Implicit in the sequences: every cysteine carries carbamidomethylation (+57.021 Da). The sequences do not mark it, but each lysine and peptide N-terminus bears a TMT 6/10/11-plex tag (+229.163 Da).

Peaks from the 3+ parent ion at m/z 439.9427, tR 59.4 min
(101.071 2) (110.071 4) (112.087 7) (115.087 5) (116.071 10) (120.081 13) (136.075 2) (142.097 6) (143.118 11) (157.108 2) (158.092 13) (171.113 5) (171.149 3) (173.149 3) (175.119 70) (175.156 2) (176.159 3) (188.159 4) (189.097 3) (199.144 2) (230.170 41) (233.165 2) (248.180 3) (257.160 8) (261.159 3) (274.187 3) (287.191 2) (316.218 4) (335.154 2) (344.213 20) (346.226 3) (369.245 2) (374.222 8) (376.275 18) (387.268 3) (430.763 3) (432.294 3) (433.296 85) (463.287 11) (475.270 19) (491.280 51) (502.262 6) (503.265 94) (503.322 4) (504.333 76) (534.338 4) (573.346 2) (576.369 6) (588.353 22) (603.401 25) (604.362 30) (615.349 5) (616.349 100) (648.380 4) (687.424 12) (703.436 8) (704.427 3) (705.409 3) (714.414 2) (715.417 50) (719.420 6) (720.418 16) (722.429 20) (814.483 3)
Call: GSELVVAGK
Match probability: 0.50
Other candidates: GSEIVVAGK (0.50)
Mass alone cannot separate the I and L versions.
Measured neutral mass: 1316.806 Da
Interpreted peaks under the best match:
376.275: y1 +K
433.296: y2 +G
504.333: y3 +A
603.401: y4 +V
287.191: b1 +G
374.222: b2 +S
503.265: b3 +E
616.349: b4 +L
715.417: b5 +V
814.483: b6 +V
346.226: a2
475.270: a3
588.353: a4
687.424: a5
143.118: internal VA-CO
171.113: internal VA
171.149: internal VV-CO
199.144: internal VV
230.170: whole tag

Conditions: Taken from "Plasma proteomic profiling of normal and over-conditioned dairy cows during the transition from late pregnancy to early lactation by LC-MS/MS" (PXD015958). The sample was obtained from Bos taurus. Conditions of this sample: strain: Holstein; material: blood plasma. The digest was prepared with trypsin. The spectra were recorded on Q Exactive Plus.